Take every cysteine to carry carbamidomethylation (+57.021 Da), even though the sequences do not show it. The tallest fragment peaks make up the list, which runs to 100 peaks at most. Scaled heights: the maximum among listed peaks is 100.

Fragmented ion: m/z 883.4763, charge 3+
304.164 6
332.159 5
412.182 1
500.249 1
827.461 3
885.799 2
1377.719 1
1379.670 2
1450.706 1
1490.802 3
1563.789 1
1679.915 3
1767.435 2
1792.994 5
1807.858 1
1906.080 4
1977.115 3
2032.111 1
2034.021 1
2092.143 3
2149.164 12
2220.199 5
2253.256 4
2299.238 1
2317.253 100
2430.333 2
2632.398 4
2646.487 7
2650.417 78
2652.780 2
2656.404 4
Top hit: W[Dioxidation]LPAGDALLQM[Oxidation]ITIHLPSPVTAQK (40%)
Measured neutral mass: 2647.407 Da
Peaks accounted for:
| m/z | ion |
|---|---|
| 827.461 | y(8) |
| 1679.915 | y(15) |
| 1792.994 | y(16) |
| 1906.080 | y(17) |
| 1977.115 | y(18) |
| 2092.143 | y(19) |
| 2149.164 | y(20) |
| 2220.199 | y(21) |
| 2317.253 | y(22) |
| 2430.333 | y(23) |
| 332.159 | b(2) |
| 500.249 | b(4) |
| 2253.256 | y(22)-CH4SO |
| 2299.238 | y(22)-H2O |
| 304.164 | a(2) |
| 412.182 | internal-PAGDA |

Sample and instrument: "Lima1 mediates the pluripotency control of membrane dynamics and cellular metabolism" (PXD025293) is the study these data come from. The specimen is from Mus musculus. Experimental condition: treatment: proximity-dependent biotinylation of Lima1 interactors; extract: anti-biotin antibody enrichment of biotinylated peptides. The digestion used trypsin. The instrument used was timsTOF Pro. Processing: isotope clusters collapsed and converted to charge 1; other peaks left as measured.